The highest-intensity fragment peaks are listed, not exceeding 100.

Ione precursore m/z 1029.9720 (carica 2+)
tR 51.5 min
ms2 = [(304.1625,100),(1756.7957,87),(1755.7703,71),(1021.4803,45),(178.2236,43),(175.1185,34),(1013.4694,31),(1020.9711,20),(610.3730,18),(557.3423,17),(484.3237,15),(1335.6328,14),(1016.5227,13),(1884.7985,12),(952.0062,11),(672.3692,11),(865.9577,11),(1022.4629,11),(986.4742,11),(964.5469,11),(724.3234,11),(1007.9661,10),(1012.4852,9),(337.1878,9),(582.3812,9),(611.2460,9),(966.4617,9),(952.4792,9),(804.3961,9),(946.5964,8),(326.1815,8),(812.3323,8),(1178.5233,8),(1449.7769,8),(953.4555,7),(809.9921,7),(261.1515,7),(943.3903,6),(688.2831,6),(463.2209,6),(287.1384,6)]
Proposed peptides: no peptide assigned

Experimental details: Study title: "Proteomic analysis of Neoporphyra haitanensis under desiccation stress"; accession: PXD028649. Source organism: Pyropia haitanensis. Digestion protease: trypsin. Which instrument and fragmentation? Orbitrap Fusion Lumos and HCD.